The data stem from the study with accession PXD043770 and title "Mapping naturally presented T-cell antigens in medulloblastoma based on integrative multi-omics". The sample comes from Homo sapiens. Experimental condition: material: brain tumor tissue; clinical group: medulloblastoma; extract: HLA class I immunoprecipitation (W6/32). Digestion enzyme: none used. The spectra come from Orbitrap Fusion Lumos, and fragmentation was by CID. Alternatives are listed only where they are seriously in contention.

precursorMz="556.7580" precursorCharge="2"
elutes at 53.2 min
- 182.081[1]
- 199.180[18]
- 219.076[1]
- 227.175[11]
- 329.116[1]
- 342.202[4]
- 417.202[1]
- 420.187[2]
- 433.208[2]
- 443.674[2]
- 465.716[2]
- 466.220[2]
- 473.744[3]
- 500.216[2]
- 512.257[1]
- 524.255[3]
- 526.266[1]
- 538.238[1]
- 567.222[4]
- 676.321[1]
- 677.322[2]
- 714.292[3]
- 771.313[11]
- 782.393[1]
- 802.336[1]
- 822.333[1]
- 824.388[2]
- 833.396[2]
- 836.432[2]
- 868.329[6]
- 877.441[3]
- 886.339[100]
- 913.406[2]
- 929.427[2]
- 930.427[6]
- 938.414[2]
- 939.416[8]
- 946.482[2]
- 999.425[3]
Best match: IIDGFM(+15.99)THY
Reliability: high, 99%
Modifications: oxidation on M6; Molecular formula: C51H73N11O15S; Mass error: +0.6 ppm; Share of listed intensity explained: 77%; Cleavages seen: 7 of 8; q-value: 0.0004; Taxon: Homo sapiens; Residues whose order the peaks leave open: T7-H8
Peak labels: 182.081 -> y1, 420.187 -> y3, 567.222 -> y4, 714.292 -> y5, 771.313 -> y6, 886.339 -> y7, 443.674 -> y7^2, 999.425 -> y8, 500.216 -> y8^2, 227.175 -> b2, 342.202 -> b3, 466.220 -> b8^2, 868.329 -> y7-18, 199.180 -> a2, 433.208 -> internal IDGF